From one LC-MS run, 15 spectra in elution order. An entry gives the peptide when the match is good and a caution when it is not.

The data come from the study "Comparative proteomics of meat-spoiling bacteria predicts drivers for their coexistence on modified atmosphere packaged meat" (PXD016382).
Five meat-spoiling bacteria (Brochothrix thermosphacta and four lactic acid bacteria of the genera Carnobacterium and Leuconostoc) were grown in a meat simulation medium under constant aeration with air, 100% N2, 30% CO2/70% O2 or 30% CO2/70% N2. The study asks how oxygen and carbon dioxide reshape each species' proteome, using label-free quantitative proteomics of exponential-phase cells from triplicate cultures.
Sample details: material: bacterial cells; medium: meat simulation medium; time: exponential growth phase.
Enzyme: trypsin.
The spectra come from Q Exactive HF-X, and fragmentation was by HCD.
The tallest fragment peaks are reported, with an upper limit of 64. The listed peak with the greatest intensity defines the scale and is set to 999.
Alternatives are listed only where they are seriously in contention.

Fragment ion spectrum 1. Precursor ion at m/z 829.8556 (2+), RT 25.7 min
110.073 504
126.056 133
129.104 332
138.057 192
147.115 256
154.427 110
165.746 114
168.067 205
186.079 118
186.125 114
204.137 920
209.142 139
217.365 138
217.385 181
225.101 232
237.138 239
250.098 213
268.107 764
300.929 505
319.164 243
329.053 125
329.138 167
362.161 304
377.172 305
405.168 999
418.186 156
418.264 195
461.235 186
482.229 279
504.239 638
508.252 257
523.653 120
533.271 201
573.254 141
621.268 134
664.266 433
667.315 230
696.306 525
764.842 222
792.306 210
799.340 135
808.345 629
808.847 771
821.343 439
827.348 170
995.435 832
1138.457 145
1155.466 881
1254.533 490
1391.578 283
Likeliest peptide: (carb)-SHHVC(cam)PAC(cam)GQYDGK
Confidence in the match: fairly high, 90%
Alternative assignments: none
Precursor mass error: +14.5 ppm
Peak identities: 110.073: immonium H | 129.104: y1-H2O | 147.115: y1 | 186.125: y2-H2O | 204.137: y2 | 209.142: int HV-CO | 237.138: int HV | 250.098: b2-H2O | 268.107: b2 | 319.164: y3 | 377.172: a3 | 405.168: b3 | 482.229: y4 | 504.239: b4 | 664.266: b5 | 667.315: y6 | 696.306: y12^2 | 764.842: y13^2 | 821.343: p-NH3^2 | 827.348: y7 | 995.435: y9 | 1138.457: y10-NH3 | 1155.466: y10 | 1254.533: y11 | 1391.578: y12

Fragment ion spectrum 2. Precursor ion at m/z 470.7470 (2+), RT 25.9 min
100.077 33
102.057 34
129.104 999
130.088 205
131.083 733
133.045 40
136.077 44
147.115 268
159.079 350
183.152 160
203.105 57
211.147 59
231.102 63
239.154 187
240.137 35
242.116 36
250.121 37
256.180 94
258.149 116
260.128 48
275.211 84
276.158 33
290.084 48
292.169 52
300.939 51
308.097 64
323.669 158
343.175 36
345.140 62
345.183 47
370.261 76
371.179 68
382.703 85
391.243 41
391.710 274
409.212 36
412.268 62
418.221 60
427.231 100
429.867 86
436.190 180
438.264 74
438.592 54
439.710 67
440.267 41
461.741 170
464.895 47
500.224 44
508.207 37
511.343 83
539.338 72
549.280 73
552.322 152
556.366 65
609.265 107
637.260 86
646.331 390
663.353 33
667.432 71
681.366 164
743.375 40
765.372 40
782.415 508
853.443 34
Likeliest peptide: SATENYKK
Confidence in the match: high, 99%
Alternative assignments: none
Precursor mass error: +14.1 ppm | Organism: Carnobacterium maltaromaticum | Peptide ends: one end was not made by the enzyme
Peak identities: 102.057: immonium E | 129.104: y1-H2O | 130.088: y1-NH3 | 131.083: a2 | 136.077: immonium Y | 147.115: y1 | 159.079: b2 | 203.105: int TE-CO | 231.102: int TE | 242.116: b3-H2O | 260.128: b3 | 275.211: y2 | 292.169: int YK | 382.703: y6-H2O^2 | 391.710: y6^2 | 418.221: y7-H2O^2 | 427.231: y7^2 | 461.741: p-H2O^2 | 552.322: y4 | 663.353: y5-H2O | 681.366: y5 | 782.415: y6

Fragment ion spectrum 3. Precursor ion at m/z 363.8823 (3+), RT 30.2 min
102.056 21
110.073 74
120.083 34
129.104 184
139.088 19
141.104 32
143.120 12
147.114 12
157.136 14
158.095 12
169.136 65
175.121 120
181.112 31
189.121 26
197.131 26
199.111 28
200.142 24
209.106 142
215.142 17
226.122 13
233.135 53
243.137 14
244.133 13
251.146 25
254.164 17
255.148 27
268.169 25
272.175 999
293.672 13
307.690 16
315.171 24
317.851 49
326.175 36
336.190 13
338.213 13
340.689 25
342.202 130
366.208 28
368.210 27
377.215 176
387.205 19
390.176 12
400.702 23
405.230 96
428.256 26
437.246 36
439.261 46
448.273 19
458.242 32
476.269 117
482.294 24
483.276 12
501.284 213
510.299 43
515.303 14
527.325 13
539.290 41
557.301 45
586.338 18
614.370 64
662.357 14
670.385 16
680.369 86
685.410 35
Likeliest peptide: HAPVALATT(-h2o)AR
Confidence in the match: low, 45%
Alternative assignments: HAPVALAT(-h2o)TAR (low, 40%)
Organism: Carnobacterium maltaromaticum
Peak identities (top candidate): 110.073: immonium H | 158.095: y1-NH3 | 175.121: y1 | 181.112: a2 | 209.106: b2 | 251.146: y5^2 | 268.169: int APV | 307.690: y6^2 | 405.230: b4 | 448.273: a5 | 476.269: b5 | 483.276: y5-H2O | 501.284: y5 | 614.370: y6 | 685.410: y7

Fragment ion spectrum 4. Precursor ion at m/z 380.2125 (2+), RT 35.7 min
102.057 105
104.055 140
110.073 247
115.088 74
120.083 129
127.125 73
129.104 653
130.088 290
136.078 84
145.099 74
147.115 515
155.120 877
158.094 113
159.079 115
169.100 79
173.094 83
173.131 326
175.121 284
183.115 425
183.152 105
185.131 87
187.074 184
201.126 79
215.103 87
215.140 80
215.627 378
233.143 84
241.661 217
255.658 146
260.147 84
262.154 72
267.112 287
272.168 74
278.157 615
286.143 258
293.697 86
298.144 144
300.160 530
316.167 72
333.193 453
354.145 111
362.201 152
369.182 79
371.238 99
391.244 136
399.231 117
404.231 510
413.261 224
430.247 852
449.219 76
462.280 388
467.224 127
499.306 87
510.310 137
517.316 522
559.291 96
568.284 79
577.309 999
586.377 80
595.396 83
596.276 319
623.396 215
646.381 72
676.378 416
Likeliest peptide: T(-h2o)VDALMK
Confidence in the match: fairly high, 90%
Alternative assignments: none
Precursor mass error: +14.2 ppm
Peak identities: 104.055: immonium M | 129.104: y1-H2O | 130.088: y1-NH3 | 147.115: y1 | 155.120: a2 | 183.115: b2 | 260.147: y2-H2O | 278.157: y2 | 286.143: int VDA | 298.144: b3 | 300.160: int DAL | 369.182: b4 | 391.244: y3 | 399.231: int VDAL | 462.280: y4 | 577.309: y5 | 676.378: y6

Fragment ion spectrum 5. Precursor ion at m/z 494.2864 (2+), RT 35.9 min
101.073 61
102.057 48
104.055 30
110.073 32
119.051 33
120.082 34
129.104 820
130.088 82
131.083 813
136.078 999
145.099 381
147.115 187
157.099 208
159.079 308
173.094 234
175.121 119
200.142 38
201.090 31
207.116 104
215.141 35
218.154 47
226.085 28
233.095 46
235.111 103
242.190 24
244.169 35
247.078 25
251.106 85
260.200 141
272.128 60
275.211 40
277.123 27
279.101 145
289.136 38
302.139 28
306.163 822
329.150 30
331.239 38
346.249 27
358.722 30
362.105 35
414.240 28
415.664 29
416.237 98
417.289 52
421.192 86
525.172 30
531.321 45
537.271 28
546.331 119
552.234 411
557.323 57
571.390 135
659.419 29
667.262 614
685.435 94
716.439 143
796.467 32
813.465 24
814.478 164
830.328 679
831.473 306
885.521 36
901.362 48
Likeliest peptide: TAENPTLLK via the M+1 peak
Confidence in the match: fairly high, 95%
Alternative assignments: none
Organism: Carnobacterium maltaromaticum
Peak identities: 102.057: immonium E | 129.104: y1-H2O | 130.088: y1-NH3 | 145.099: a2 | 147.115: y1 | 173.094: b2 | 242.190: y2-H2O | 260.200: y2 | 302.139: b3 | 571.390: y5 | 685.435: y6 | 796.467: y7-H2O | 814.478: y7 | 885.521: y8

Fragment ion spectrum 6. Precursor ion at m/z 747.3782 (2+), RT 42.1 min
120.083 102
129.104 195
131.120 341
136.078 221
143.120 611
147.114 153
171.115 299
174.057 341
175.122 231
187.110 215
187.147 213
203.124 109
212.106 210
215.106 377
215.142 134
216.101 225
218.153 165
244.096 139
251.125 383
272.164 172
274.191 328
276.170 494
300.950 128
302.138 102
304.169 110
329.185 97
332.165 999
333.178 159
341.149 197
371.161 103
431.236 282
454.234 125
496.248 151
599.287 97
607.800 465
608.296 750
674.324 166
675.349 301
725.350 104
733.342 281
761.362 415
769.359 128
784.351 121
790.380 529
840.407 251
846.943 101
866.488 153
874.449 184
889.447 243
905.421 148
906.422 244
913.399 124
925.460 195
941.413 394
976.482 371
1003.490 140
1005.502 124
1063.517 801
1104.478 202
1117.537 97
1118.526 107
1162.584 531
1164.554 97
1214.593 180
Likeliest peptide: LW(diox)VSSVDAQSDVR
Confidence in the match: fairly high, 90%
Alternative assignments: none
Precursor mass error: +17.4 ppm | Organism: Carnobacterium maltaromaticum
Peak identities: 175.122: y1 | 274.191: y2 | 302.138: int SVD | 304.169: a2 | 332.165: b2 | 431.236: b3 | 675.349: y6 | 790.380: y7 | 889.447: y8 | 976.482: y9 | 1063.517: y10 | 1162.584: y11

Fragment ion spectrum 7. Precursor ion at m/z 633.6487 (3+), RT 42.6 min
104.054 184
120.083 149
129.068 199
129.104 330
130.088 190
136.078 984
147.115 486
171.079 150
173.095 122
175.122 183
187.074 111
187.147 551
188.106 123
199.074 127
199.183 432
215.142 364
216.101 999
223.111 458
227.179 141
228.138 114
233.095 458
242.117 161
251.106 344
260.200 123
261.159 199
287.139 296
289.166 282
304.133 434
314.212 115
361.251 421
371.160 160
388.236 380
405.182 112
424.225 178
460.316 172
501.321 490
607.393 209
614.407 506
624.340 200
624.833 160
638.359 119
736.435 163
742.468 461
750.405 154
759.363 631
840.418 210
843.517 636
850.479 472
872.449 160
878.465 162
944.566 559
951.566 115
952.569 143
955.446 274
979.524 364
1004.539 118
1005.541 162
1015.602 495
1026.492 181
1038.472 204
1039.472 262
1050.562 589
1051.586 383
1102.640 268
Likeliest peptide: DKLTDADIADSDTLYNK via the M+1 peak
Confidence in the match: high, 99%
Alternative assignments: none
Organism: Carnobacterium maltaromaticum
Peak identities: 129.104: y1-H2O | 130.088: y1-NH3 | 136.078: immonium Y | 147.115: y1 | 261.159: y2 | 424.225: y3 | 638.359: y5 | 759.363: b7 | 840.418: y7 | 872.449: b8 | 955.446: y8 | 1026.492: y9

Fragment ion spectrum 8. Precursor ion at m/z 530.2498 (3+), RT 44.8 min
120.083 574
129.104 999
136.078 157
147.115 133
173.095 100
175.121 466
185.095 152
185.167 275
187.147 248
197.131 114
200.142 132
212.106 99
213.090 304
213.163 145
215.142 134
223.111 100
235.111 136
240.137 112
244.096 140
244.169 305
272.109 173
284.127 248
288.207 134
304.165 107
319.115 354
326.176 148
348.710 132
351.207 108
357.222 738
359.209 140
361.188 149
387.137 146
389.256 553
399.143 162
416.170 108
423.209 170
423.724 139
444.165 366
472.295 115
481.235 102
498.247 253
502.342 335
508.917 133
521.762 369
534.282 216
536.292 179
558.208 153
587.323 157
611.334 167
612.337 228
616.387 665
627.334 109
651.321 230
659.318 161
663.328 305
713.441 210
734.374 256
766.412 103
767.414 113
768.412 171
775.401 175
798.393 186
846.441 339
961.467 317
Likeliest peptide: C(pyrocam)KDFEKFDIM(ox)TR
Confidence in the match: medium, 75%
Alternative assignments: none
Peak identities: 120.083: immonium F | 175.121: y1 | 212.106: y3^2 | 272.109: b2 | 359.209: y3-CH4SO | 387.137: b3 | 423.209: y3 | 472.295: y4-CH4SO | 508.917: p-CH4SO^3 | 536.292: y4 | 587.323: y5-CH4SO | 651.321: y5 | 659.318: y10^2 | 798.393: y6

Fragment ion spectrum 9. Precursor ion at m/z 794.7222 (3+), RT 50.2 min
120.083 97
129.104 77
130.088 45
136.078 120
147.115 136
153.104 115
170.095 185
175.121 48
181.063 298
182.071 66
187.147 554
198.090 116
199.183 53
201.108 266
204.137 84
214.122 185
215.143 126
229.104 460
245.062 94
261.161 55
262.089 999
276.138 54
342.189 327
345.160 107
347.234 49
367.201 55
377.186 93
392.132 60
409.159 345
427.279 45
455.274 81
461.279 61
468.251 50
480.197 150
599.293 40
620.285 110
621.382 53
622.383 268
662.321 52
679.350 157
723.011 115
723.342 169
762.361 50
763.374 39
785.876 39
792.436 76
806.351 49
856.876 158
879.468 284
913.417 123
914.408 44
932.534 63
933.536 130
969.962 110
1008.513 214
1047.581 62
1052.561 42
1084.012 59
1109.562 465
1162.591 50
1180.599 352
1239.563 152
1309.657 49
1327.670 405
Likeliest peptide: TIPMIITNEEPNEHYMTYGK via the M+1 peak
Confidence in the match: high, 99%
Alternative assignments: none
Organism: Carnobacterium maltaromaticum
Peak identities: 129.104: y1-H2O | 130.088: y1-NH3 | 136.078: immonium Y | 147.115: y1 | 187.147: a2 | 204.137: y2 | 215.143: b2 | 342.189: int IPM | 367.201: y3 | 455.274: int IPMI | 468.251: y4 | 599.293: y5 | 620.285: y10^2 | 723.011: y18^3 | 723.342: y18^3 M+1 | 762.361: y6 | 806.351: y13^2 | 856.876: y14^2 | 913.417: y15^2 | 969.962: y16^2 | 1084.012: y18^2 | 1239.563: y10

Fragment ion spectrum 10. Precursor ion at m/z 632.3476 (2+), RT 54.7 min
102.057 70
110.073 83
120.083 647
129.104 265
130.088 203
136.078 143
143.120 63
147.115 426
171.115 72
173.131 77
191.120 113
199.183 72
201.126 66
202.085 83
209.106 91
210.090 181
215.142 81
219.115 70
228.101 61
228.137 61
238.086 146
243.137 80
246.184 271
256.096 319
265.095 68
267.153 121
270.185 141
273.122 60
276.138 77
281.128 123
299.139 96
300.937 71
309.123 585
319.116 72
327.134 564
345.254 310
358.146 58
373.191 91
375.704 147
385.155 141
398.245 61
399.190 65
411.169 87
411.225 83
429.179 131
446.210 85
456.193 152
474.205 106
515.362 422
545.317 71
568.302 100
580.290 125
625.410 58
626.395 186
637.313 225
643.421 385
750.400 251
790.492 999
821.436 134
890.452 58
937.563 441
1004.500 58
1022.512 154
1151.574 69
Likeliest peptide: D(-h2o)GTAFFQGIVVK
Confidence in the match: low, 50%
Alternative assignments: DGT(-h2o)AFFQGIVVK (low, 40%)
Organism: Carnobacterium maltaromaticum
Peak identities (top candidate): 120.083: immonium F | 129.104: y1-H2O | 130.088: y1-NH3 | 143.120: int GI-CO | 147.115: y1 | 171.115: int GI | 191.120: int AF-CO | 219.115: int AF | 228.101: a3 | 238.086: b3-H2O | 246.184: y2 | 256.096: b3 | 270.185: int GIV | 276.138: int FQ | 299.139: a4 | 309.123: b4-H2O | 327.134: b4 | 345.254: y3 | 398.245: int QGIV | 446.210: a5 | 456.193: b5-H2O | 474.205: b5 | 515.362: y5 | 626.395: y6-NH3 | 643.421: y6 | 790.492: y7 | 937.563: y8

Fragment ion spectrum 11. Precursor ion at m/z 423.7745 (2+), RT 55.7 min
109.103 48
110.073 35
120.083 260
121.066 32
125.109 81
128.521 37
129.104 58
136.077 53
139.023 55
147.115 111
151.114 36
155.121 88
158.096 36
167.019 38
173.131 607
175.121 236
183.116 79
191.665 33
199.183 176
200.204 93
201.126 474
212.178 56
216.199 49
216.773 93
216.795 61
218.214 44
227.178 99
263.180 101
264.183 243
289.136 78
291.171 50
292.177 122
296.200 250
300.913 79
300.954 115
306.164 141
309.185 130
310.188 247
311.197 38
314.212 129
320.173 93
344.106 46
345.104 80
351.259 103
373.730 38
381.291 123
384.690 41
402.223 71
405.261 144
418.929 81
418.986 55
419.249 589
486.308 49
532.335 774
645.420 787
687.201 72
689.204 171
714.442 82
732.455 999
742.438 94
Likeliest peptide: LSLLLMR via the M+1 peak
Confidence in the match: high, 99%
Alternative assignments: none
Organism: Carnobacterium maltaromaticum
Peak identities: 158.096: y1-NH3 | 173.131: a2 | 175.121: y1 | 183.116: b2-H2O | 199.183: int LL-CO | 201.126: b2 | 227.178: int LL | 289.136: y2-NH3 | 296.200: b3-H2O | 306.164: y2 | 314.212: b3 | 402.223: y3-NH3 | 419.249: y3 | 532.335: y4 | 645.420: y5 | 714.442: y6-H2O | 732.455: y6

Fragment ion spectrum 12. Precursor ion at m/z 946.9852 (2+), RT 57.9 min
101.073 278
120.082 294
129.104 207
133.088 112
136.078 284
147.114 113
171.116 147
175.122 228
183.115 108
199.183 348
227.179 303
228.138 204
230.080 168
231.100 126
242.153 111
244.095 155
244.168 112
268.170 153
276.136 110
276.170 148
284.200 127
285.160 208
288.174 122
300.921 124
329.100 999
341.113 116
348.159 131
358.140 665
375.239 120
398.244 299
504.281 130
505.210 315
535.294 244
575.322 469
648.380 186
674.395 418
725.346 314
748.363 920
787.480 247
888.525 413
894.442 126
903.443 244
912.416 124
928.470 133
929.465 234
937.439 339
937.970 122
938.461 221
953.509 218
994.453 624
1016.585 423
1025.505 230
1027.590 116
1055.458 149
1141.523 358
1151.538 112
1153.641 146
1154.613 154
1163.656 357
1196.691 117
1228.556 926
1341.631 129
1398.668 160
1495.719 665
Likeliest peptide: LGLNPGISFGPN(deam)GSQFMR
Confidence in the match: fairly high, 95%
Alternative assignments: none
Precursor mass error: +16.3 ppm | Organism: Carnobacterium maltaromaticum
Peak identities: 101.073: immonium Q | 120.082: immonium F | 171.116: b2 | 175.122: y1 | 268.170: int PGI | 284.200: b3 | 285.160: int GLN | 398.244: b4 | 535.294: b6-NH3 | 648.380: b7-NH3 | 725.346: y6 | 748.363: y14^2 | 937.439: y8 | 937.970: p-H2O^2 | 938.461: p-NH3^2 | 994.453: y9 | 1141.523: y10 | 1228.556: y11 | 1341.631: y12 | 1398.668: y13 | 1495.719: y14

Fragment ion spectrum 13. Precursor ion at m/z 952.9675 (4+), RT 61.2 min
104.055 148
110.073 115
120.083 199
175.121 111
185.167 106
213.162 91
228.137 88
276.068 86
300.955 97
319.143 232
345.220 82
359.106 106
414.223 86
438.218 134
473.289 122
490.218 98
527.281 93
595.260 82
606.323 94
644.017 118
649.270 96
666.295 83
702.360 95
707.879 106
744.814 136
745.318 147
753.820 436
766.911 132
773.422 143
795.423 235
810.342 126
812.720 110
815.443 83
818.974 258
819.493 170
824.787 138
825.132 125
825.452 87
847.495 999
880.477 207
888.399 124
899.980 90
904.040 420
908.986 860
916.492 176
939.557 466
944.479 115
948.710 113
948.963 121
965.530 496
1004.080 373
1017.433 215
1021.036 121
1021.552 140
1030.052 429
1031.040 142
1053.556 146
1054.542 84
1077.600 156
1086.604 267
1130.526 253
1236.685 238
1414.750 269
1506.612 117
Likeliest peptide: not identified

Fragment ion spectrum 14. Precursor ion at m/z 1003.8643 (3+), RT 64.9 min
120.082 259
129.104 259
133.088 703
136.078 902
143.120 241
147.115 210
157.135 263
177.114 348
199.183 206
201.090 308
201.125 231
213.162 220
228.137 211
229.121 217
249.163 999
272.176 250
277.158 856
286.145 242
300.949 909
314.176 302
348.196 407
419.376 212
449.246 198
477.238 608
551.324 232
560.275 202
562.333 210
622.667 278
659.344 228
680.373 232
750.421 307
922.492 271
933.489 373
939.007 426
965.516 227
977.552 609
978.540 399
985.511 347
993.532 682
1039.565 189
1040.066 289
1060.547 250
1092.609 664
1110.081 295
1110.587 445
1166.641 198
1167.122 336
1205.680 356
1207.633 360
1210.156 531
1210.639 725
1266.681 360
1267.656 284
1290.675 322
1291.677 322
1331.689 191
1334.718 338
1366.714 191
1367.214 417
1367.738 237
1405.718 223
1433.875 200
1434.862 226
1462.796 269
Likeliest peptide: YLAEISLVDQPFVKDPDQTVGQFLASK via the M+1 peak
Confidence in the match: low, 45%
Alternative assignments: YLAEISLVDQ(deam)PFVKDPDQTVGQFLASK (very low, 25%)
Peak identities (top candidate): 120.082: immonium F | 129.104: y1-H2O | 136.078: immonium Y | 147.115: y1 | 201.125: y4-NH3^2 | 249.163: a2 | 277.158: b2 | 314.176: int LAE | 348.196: b3 | 449.246: a4 | 477.238: b4 | 659.344: b6-H2O | 750.421: y7 | 939.007: y17^2 | 1060.547: y19^2 | 1110.081: y20^2 | 1110.587: y20^2 M+1 | 1166.641: y21^2 | 1210.156: y22^2 | 1266.681: y23^2 | 1290.675: y12 | 1291.677: y12 M+1 | 1366.714: y25^2 | 1367.214: y25^2 M+1 | 1405.718: y13

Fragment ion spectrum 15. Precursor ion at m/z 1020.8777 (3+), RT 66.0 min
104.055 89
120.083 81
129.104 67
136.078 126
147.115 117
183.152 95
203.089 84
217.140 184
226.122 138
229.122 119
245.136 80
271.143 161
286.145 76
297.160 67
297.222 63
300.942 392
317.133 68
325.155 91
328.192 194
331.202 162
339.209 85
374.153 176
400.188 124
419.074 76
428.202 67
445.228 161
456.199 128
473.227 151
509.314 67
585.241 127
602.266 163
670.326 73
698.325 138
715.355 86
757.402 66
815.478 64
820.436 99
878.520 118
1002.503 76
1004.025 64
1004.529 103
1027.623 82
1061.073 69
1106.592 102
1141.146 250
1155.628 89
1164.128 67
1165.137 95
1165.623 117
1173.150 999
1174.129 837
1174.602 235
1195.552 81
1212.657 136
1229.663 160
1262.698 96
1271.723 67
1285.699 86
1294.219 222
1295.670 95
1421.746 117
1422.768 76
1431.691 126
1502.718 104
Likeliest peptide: MANGVEIPQLGLGVFLVKEEDELNM(ox)AVK via the M+1 peak
Confidence in the match: fairly high, 90%
Alternative assignments: none
Organism: Carnobacterium maltaromaticum
Peak identities: 104.055: immonium M | 120.083: immonium F | 129.104: y1-H2O | 147.115: y1 | 203.089: b2 | 317.133: b3 | 374.153: b4 | 445.228: a5 | 456.199: b5-NH3 | 473.227: b5 | 585.241: b6-NH3 | 602.266: b6 | 698.325: b7-NH3 | 715.355: b7 | 820.436: y7 | 1004.025: y18^2 | 1004.529: y18^2 M+1 | 1141.146: y21-CH4SO^2 | 1164.128: y21-H2O^2 | 1173.150: y21^2 | 1229.663: y22^2 | 1262.698: b13-H2O | 1285.699: y23-NH3^2 | 1294.219: y23^2